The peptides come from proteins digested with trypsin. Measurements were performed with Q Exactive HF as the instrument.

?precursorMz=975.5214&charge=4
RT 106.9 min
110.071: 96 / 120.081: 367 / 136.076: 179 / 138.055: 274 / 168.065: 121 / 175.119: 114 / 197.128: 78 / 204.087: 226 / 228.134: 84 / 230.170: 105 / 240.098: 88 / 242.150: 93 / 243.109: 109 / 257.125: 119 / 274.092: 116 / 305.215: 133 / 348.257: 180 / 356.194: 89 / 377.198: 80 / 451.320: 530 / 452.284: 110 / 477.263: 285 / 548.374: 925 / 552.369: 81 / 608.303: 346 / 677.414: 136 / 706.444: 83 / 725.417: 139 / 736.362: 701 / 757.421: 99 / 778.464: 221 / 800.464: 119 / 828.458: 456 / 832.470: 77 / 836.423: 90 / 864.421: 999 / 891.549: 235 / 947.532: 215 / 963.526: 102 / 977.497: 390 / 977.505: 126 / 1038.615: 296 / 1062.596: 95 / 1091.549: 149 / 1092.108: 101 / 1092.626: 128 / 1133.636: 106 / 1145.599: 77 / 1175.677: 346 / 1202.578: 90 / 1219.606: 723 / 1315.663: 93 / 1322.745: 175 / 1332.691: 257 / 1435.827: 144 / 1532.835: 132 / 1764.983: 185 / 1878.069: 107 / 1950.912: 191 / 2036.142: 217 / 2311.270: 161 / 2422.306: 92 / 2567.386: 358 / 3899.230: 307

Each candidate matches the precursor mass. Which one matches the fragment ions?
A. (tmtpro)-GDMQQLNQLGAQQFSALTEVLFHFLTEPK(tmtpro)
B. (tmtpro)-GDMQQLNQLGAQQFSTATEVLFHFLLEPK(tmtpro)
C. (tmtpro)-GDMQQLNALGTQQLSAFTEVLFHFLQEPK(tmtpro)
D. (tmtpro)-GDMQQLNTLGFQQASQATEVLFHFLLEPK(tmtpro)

Candidate A. A count of matched b and y ions gives 24 for A, 15 for B, 11 for C and 9 for D.

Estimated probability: 0.99
Peak labels:
immonium H 110.07
immonium F 120.08
int(LN) 228.13
int(QL) 242.15
int(NQ) 243.11
int(QQ) 257.13
whole tag 305.22
int(QLN) 356.19
y1 451.32
b2 477.26
y2 548.37
b3 608.30
y3 677.41
b4 736.36
y4 778.46
y11^2 832.47
a5 836.42
b5 864.42
y5 891.55
b6 977.51
y6 1038.62
b7 1091.55
y16^2 1092.11
y7 1175.68
b8-NH3 1202.58
b8 1219.61
b9-NH3 1315.66
y8 1322.75
b9 1332.69
y9 1435.83
y12 1764.98
y13 1878.07
y15 2036.14
y17 2311.27
y18-NH3 2422.31
y20 2567.39